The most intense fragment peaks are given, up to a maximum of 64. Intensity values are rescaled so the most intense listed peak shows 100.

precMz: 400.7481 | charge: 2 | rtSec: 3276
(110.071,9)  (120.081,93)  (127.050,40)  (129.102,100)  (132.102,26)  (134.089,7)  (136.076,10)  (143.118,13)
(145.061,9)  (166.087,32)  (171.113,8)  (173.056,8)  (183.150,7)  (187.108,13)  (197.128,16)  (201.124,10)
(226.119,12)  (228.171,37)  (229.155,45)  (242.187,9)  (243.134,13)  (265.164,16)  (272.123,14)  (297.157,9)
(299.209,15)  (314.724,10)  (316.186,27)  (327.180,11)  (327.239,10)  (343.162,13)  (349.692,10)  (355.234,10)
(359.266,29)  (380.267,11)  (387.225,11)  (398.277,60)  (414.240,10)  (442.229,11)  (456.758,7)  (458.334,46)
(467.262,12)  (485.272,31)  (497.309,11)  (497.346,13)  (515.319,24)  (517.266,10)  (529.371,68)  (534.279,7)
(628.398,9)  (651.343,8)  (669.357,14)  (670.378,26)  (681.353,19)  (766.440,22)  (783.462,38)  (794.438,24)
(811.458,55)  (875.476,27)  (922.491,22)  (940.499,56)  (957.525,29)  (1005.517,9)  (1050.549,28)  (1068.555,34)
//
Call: DGVAVLKV
Confidence: likely
Competing matches: GDVAVKVL (unlikely)
The evidence is split between these peptides.
Fragment assignments (first sequence):
529.371,y5
458.334,y4
229.155,y2-NH3
228.171,y2-H2O
359.266,y3
272.123,b3
343.162,b4
442.229,b5
314.724,y6++
145.061,a2
173.056,b2

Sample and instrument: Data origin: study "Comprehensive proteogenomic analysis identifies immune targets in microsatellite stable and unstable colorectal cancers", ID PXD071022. The material is from Homo sapiens. Which protease was used? None; the peptides were measured undigested. Acquired on Orbitrap Ascend.